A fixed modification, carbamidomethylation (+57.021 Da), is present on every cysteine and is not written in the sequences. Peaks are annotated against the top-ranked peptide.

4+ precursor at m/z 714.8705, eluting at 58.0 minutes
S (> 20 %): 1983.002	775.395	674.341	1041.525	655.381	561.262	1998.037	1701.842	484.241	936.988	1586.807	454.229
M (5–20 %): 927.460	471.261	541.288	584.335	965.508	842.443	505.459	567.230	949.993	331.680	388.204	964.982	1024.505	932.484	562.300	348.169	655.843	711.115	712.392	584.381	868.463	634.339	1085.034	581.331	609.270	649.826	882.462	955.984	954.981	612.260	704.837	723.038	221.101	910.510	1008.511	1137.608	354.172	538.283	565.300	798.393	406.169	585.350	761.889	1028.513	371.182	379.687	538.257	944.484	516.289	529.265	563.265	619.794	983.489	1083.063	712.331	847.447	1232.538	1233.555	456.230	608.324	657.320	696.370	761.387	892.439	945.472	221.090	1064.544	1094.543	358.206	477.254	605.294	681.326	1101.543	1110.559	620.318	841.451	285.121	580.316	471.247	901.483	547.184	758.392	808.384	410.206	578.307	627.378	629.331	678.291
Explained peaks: 561.262 (y5) | 674.341 (y6) | 775.395 (y7) | 388.204 (y7++) | 1094.543 (y10) | 1701.842 (y16) | 964.982 (y19++) | 1008.511 (y20++) | 1101.543 (y22++) | 471.261 (b4) | 584.335 (b5) | 655.381 (b6) | 712.392 (b7) | 841.451 (b8) | 578.307 (b12++) | 761.387 (b15++) | 1983.002 (b20) | 1041.525 (b21++) | 657.320 (y6-NH3) | 379.687 (y7-NH3++) | 955.984 (y19-H2O++) | 1998.037 (y20-H2O) | 354.172 (b3-H2O) | 454.229 (b4-NH3) | 456.230 (b9-NH3++) | 484.241 (b10-H2O++) | 1024.505 (b11-H2O) | 1137.608 (b12-H2O) | 620.318 (b13-NH3++) | 954.981 (b19-NH3++) | 983.489 (b20-NH3++) | 1083.063 (b22-H2O++) | 627.378 (a6) | 761.889 (b15++ isotope)
Top candidate: KENVIAGESGGITQHIGAYGVTLDNGQK
How sure: 90%
Calculated mass: 2855.4413 Da
Precursor error: +4.0 ppm
Matched intensity: 49%
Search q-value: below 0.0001
Taxon: Flavobacterium johnsoniae
Measured neutral mass: 2855.453 Da
Residues the ladder does not order: K1-V4, G10-I12, T13-H15, I16-A18, Y19-G20, D24-K28

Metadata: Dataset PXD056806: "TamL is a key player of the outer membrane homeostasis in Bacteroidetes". In terms of species, the sample is from Flavobacterium johnsoniae. The sample: medium: CYE medium. Digestion protease: trypsin. Recorded on timsTOF Pro.